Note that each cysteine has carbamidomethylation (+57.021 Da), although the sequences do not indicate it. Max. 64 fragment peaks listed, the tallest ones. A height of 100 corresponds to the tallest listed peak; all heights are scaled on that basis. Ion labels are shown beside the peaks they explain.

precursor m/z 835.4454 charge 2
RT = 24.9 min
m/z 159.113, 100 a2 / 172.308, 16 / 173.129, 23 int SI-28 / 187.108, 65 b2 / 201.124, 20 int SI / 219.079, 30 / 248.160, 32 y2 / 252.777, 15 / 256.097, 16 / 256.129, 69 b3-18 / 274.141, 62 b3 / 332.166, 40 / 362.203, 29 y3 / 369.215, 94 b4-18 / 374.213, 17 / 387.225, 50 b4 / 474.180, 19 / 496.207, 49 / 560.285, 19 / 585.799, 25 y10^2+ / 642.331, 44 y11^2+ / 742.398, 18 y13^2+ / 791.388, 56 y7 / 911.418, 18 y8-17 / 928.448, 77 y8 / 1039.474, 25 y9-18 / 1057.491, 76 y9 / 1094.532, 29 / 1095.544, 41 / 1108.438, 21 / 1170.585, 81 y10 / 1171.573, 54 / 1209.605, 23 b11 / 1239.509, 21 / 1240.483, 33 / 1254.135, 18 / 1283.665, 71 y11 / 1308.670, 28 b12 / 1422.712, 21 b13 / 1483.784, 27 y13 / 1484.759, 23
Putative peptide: SVSIILEHSENVNTK
Conf.: 99%
Molecular formula: C71H120N20O26
Backbone bonds with an ion: 10 of 14
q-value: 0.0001
Measured neutral mass: 1668.876 Da

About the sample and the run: Digestion of the proteins employed trypsin. For these spectra the fragmentation method was HCD.